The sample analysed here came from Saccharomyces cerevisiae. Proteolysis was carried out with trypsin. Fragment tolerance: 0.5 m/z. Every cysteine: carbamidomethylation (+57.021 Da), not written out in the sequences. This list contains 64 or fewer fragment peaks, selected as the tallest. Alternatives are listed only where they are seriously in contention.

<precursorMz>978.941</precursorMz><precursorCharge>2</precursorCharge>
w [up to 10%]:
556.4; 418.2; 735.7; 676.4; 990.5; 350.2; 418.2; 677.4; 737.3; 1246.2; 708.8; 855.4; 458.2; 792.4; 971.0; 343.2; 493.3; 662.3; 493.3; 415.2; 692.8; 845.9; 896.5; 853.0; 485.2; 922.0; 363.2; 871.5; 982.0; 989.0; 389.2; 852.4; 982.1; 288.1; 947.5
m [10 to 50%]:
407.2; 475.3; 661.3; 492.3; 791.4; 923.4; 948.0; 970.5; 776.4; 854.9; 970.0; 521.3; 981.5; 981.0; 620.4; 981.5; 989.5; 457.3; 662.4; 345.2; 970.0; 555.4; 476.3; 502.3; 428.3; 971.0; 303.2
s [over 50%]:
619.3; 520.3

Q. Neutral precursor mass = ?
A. Result 1955.867 Da; calc: (m/z − 1.00728) × 2.

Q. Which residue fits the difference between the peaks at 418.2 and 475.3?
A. The gap is 57.1, which matches glycine (G), residue mass 57.0.

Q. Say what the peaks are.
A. 303.2: y2, 418.2: y3, 475.3: y4, 661.3: y5, 776.4: y6, 923.4: y7, 555.4: y9++, 854.9: y16++, 350.2: b3, 407.2: b4, 520.3: b5, 619.3: b6, 676.4: b7, 791.4: b8, 457.3: y4-H2O, 845.9: y16-H2O++, 896.5: y17-H2O++, 389.2: b4-H2O, 502.3: b5-H2O, 492.3: a5, 970.0: p-H2O++, 476.3: y4 13C, 521.3: b5 13C, 620.4: b6 13C, 662.3: y5 13C, 792.4: b8 13C

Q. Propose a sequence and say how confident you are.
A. M[Oxidation]TTGIVGDGSVFDWGDQR
Posterior probability: 99%
Close rivals: n/a

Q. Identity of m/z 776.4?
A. m/z: 776.4 | Ion: y6 | Description: the last 6 residues (DWGDQR), charge 1+

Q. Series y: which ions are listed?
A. y2, y3, y4, y5, y6, y7, y9 and y16.